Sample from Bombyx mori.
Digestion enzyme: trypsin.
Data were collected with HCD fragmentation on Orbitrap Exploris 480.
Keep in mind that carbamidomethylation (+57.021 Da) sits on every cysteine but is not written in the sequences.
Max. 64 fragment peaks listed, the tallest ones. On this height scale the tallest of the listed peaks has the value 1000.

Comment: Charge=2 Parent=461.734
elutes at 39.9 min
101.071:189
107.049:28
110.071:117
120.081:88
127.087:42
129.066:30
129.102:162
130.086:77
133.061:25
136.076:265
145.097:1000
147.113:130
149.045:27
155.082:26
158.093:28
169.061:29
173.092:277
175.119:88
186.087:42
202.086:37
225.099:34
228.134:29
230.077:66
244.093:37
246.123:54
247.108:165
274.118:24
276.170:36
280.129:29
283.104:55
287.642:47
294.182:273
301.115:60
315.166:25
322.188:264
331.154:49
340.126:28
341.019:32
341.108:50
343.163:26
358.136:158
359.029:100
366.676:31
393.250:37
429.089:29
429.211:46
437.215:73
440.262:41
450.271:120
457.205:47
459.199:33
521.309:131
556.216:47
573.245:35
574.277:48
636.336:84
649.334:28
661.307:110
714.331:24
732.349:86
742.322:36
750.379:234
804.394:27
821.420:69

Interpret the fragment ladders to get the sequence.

Precursor m/z 461.734 at 2+ works out to 921.453 Da neutral mass.

Starting from water plus a proton (19.018), the y series reads from the C-terminus:
y1 147.113: +128.095 = K
y2 294.182: +147.069 = F
y3 393.250: +99.068 = V
y4 450.271: +57.021 = G
y5 521.309: +71.038 = A
y6 636.336: +115.027 = D
y7 750.379: +114.043 = N
y8 821.420: +71.041 = A
Beyond the last y ion, up to the whole peptide (MH+): 101.04 = T

Spectrum assigned to TANDAGVFK (calc. 921.456 Da).

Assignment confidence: near certain, 99%
Interpreted peaks: 101.071 is AG-CO internal | 120.081 is immonium F | 129.066 is AG internal | 129.102 is y1-H2O+ | 130.086 is y1-NH3+ | 145.097 is a2+ | 147.113 is y1+ | 155.082 is b2-H2O+ | 158.093 is AN-CO internal | 173.092 is b2+ | 186.087 is AN internal | 228.134 is AGV internal | 230.077 is ND internal | 244.093 is DAG internal | 276.170 is y2-H2O+ | 294.182 is y2+ | 301.115 is AND internal | 343.163 is DAGV internal | 358.136 is NDAG internal | 393.250 is y3+ | 450.271 is y4+ | 521.309 is y5+ | 636.336 is y6+ | 750.379 is y7+ | 804.394 is y8-NH3+ | 821.420 is y8+